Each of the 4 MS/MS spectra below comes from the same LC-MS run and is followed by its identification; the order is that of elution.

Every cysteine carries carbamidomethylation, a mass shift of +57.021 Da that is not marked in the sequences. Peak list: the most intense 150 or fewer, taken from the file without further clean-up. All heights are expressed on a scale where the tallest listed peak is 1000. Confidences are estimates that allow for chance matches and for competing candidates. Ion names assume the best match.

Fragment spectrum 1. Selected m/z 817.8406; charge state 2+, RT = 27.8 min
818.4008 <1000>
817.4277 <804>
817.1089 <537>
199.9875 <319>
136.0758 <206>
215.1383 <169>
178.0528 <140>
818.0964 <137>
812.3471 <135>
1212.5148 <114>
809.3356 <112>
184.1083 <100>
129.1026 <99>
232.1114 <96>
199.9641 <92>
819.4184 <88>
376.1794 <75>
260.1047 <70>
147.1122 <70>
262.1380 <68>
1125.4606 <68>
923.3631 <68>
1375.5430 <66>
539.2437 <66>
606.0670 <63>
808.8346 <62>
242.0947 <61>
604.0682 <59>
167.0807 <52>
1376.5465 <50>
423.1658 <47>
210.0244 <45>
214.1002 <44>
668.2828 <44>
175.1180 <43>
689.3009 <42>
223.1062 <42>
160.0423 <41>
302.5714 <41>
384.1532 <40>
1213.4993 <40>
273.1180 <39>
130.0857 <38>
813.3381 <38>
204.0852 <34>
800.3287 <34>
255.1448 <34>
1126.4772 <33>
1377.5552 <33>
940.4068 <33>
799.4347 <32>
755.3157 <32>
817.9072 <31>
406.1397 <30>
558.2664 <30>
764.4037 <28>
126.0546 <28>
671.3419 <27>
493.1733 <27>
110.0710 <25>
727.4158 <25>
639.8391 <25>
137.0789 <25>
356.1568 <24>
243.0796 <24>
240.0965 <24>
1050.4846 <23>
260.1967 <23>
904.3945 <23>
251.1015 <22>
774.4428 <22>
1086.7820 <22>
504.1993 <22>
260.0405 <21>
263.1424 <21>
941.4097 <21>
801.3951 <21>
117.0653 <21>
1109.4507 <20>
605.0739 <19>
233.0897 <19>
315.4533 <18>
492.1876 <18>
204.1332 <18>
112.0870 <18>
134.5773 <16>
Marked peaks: y1 = 147.11, y2 = 262.14, y3 = 376.18, y4 = 539.24, y5 = 668.28, y6 = 755.32, y7 = 812.35, y8 = 940.41, y10 = 1125.46, y11 = 1212.51, b2 = 260.10, b3 = 423.17, y1-18 = 129.10, y1-17 = 130.09, y8-17 = 923.36, b2-18 = 242.09, b2-17 = 243.08, b3-17 = 406.14, b4-18 = 492.19, b4-17 = 493.17, a2 = 232.11, prec-18^2+ = 808.83, internal YS-28 = 223.11, internal YS-18 = 233.09, internal YS = 251.10, internal SGQ = 273.12, imm Y = 136.08, imm Y iso1 = 137.08, y2 iso1 = 263.14, prec-18^2+ iso1 = 809.34, y8 iso1 = 941.41
Best match: QMYSGQQGSEYNDK
Confidence: 0.99

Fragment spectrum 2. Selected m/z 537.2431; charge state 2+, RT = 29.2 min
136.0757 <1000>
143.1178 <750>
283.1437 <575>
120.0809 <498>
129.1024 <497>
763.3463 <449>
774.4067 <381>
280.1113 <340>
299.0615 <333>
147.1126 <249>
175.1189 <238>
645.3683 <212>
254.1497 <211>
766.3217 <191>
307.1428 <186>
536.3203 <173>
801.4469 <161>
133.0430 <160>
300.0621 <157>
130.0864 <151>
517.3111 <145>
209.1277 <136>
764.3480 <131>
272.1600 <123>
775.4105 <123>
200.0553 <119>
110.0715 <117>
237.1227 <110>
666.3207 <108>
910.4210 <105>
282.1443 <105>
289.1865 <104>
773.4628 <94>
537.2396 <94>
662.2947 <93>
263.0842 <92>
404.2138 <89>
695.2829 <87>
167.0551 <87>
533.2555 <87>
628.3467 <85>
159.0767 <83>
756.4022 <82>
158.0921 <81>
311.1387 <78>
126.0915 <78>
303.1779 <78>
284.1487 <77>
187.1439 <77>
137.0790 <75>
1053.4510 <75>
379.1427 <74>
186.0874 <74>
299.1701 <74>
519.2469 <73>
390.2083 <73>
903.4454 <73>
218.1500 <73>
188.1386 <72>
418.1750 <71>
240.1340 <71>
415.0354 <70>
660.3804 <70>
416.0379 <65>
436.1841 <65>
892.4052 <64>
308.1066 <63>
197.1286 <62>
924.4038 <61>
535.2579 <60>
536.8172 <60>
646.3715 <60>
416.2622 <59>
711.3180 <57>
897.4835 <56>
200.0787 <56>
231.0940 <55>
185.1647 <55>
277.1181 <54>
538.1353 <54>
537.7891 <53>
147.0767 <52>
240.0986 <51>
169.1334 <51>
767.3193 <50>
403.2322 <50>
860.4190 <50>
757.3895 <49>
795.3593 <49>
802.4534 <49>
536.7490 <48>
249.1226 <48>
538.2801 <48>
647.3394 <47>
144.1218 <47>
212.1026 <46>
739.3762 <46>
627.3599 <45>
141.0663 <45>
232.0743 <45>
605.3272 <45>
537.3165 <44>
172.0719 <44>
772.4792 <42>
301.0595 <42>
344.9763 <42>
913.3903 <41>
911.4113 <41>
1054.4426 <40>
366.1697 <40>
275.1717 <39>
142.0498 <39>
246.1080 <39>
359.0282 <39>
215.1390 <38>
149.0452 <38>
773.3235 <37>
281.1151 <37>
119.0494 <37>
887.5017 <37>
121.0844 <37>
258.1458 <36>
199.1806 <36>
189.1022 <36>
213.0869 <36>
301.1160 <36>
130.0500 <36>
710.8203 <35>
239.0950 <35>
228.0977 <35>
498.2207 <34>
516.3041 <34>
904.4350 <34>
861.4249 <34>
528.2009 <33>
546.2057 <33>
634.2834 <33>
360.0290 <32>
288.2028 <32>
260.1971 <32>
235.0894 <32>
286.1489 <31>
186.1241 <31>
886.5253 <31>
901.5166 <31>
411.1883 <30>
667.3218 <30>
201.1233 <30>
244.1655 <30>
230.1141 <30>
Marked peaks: y1 = 147.11, y2 = 218.15, y3 = 289.19, y4 = 404.21, y5 = 533.26, y6 = 662.29, y7 = 763.35, y8 = 910.42, b2 = 311.14, y1-18 = 129.10, y1-17 = 130.09, y2-17 = 201.12, y3-17 = 272.16, y8-18 = 892.41, a2 = 283.14, prec^2+ = 537.24, imm F = 120.08, imm Y = 136.08, imm F iso1 = 121.08, imm Y iso1 = 137.08, a2 iso1 = 284.15, y7 iso1 = 764.35
Best match: YFTEEDAAK
Confidence: 0.99

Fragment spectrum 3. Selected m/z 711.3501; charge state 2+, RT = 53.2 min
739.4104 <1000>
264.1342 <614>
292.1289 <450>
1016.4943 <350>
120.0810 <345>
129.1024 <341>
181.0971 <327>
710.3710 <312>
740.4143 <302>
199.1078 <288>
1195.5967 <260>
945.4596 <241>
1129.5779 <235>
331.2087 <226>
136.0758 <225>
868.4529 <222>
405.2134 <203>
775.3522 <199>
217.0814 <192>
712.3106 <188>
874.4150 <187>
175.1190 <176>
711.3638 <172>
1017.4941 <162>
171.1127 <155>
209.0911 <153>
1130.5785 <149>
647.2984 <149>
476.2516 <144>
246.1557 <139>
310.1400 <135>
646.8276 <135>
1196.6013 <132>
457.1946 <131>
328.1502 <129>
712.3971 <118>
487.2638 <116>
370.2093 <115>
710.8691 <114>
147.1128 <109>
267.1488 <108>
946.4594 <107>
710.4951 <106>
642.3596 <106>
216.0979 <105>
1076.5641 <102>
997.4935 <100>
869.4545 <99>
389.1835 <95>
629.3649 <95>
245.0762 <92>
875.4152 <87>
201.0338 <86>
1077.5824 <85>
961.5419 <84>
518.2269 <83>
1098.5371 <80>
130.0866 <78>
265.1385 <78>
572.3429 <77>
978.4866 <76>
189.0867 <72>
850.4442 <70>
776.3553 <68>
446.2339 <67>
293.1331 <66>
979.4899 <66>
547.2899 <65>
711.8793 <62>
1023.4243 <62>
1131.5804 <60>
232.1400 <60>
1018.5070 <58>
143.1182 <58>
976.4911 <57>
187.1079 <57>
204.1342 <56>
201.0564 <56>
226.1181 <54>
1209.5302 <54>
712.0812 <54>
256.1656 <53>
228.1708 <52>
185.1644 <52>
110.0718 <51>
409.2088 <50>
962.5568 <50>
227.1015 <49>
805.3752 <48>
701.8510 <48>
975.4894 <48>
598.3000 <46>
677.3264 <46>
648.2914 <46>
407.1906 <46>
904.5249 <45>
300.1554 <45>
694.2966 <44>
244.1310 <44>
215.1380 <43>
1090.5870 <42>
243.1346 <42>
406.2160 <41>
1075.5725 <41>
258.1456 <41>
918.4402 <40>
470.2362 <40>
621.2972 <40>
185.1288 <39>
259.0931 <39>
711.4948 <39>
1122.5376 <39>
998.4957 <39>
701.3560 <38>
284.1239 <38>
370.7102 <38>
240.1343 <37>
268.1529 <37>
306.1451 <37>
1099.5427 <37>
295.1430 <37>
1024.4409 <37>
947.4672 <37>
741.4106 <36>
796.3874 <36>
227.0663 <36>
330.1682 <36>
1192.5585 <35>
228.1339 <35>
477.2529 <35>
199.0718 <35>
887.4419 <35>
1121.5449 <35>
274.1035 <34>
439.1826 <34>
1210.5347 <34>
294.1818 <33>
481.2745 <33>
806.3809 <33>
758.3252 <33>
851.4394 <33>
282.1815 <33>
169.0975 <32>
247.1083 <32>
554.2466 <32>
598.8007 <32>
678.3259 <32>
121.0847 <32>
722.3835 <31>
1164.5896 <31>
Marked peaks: y1 = 175.12, y2 = 232.14, y3 = 331.21, y4 = 446.23, y6 = 642.36, y7 = 739.41, y7^2+ = 370.21, y8 = 868.45, y9 = 997.49, y10 = 1098.54, y11 = 1195.60, y11^2+ = 598.30, y12^2+ = 646.83, b2 = 227.10, b5 = 554.25, y7-17 = 722.38, y8-18 = 850.44, b2-18 = 209.09, b3-18 = 306.15, b4-18 = 407.19, a2 = 199.11, internal PPV = 294.18, internal PTE-18 = 310.14, internal PTE = 328.15, internal PPVD = 409.21, internal PTEE = 457.19, y7^2+ iso1 = 370.71, y11^2+ iso1 = 598.80, y7 iso1 = 740.41, y8 iso1 = 869.45, y9 iso1 = 998.50, y10 iso1 = 1099.54, y11 iso1 = 1196.60
Best match: EPPTEEPPVDVGR
Confidence: 0.99

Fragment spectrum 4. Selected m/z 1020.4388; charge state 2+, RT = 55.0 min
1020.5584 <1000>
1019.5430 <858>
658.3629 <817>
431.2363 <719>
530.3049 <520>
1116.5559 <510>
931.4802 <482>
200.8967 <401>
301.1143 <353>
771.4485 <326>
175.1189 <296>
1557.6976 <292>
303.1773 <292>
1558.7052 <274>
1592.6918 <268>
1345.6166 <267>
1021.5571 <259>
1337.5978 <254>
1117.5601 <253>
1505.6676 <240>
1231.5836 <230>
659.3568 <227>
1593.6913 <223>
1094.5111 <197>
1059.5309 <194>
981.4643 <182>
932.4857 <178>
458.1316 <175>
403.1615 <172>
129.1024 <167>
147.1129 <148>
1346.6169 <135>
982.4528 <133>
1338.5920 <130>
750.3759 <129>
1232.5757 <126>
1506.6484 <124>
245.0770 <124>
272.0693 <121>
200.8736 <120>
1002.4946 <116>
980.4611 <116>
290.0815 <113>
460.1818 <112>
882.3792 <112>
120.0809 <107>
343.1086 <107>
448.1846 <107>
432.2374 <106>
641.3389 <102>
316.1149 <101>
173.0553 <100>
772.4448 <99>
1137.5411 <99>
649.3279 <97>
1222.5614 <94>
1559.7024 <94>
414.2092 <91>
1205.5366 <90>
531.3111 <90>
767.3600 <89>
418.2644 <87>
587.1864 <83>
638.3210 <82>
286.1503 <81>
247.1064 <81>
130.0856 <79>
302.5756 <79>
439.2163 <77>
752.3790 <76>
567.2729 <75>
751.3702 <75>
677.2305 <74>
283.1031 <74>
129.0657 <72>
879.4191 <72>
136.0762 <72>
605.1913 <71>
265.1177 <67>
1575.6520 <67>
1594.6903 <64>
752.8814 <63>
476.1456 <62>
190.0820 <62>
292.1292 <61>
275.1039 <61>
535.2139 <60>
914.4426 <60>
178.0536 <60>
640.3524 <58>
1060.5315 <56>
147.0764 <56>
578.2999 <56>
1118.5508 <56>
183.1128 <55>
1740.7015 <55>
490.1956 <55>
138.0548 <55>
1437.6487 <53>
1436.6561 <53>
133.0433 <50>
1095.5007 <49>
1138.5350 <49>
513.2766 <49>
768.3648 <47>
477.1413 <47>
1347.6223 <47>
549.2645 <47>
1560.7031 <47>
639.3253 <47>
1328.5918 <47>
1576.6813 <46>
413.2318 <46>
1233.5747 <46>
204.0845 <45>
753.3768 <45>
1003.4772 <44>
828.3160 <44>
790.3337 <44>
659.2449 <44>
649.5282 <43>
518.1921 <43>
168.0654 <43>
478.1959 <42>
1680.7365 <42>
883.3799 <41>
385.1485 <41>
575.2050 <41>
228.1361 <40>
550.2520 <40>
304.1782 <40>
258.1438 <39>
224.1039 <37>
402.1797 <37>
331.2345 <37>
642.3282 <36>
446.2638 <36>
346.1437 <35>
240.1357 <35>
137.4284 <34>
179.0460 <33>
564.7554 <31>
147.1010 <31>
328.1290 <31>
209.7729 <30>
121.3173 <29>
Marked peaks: y1 = 175.12, y2 = 303.18, y3 = 431.24, y4 = 530.30, y5 = 658.36, y6 = 771.45, y7 = 931.48, y8 = 1059.53, y9 = 1116.56, y10 = 1231.58, y11 = 1345.62, y12 = 1505.67, y13 = 1592.69, b2 = 173.06, b3 = 301.11, b4 = 448.18, b5 = 535.21, y2-17 = 286.15, y3-17 = 414.21, y4-17 = 513.28, y5-17 = 641.34, y7-17 = 914.44, y11-17 = 1328.59, y13-17 = 1575.65, b3-18 = 283.10, b5-17 = 518.19, b6-18 = 677.23, internal QV = 228.14, internal QCI = 402.18, internal SCND = 477.14, internal DQFS = 478.20, imm F = 120.08, imm C(cam) = 133.04, y2 iso1 = 304.18, y3 iso1 = 432.24, y4 iso1 = 531.31, y6 iso1 = 772.44, y7 iso1 = 932.49, y8 iso1 = 1060.53, y9 iso1 = 1117.56, y11 iso1 = 1346.62, y11 iso2 = 1347.62, y13 iso1 = 1593.69, y13 iso2 = 1594.69
Best match: GDQFSCNDGQCIQVQQR
Confidence: 0.99

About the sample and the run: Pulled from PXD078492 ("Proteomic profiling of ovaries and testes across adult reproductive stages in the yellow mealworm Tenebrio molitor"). Taxon: Tenebrio molitor. Sample conditions: material: ovary; time: 1 days post-eclosion. Digestion: trypsin. Fragmentation: HCD; instrument: Q Exactive HF.